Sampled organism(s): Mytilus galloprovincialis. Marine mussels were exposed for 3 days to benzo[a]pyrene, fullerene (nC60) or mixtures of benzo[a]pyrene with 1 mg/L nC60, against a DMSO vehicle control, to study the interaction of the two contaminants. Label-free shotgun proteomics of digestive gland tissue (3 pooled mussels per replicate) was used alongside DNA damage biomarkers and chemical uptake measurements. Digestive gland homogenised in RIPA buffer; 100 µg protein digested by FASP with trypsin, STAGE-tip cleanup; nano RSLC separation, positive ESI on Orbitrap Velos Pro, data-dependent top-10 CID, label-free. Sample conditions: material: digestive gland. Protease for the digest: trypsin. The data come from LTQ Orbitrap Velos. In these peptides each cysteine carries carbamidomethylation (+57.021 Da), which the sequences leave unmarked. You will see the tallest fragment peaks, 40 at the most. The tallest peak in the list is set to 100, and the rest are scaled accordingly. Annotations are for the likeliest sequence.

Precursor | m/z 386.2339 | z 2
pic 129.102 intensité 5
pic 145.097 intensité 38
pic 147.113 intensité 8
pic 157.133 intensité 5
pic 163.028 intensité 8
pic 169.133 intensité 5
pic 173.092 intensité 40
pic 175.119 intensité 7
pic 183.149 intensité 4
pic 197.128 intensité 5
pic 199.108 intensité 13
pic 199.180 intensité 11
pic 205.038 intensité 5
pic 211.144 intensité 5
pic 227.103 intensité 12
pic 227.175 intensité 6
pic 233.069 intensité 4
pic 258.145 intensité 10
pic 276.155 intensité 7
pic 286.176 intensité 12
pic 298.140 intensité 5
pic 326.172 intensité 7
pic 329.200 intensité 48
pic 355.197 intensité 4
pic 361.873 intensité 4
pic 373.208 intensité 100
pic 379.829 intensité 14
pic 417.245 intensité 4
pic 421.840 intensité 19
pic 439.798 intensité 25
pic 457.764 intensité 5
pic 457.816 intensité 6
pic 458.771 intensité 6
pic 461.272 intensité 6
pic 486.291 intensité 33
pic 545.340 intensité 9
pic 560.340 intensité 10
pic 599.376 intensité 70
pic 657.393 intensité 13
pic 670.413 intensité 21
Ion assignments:
147.113 y1
276.155 y2
373.208 y3
486.291 y4
599.376 y5
670.413 y6
173.092 b2
286.176 b3
129.102 y1-H2O
258.145 y2-H2O
355.197 y3-H2O
145.097 a2
183.149 internal IP-CO
199.108 internal PE-CO
199.180 internal II-CO
211.144 internal IP
227.103 internal PE
227.175 internal II
Candidates:
  TAIIPEK: 99%
Mods: none
Theoretical neutral mass: 770.4538 Da
Precursor error: -0.7 ppm
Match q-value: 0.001
From protein: EF-hand domain-containing protein (MGAL_10B052765, A0A8B6EQ50)
Residues: 38-44
Taxon: Mytilus galloprovincialis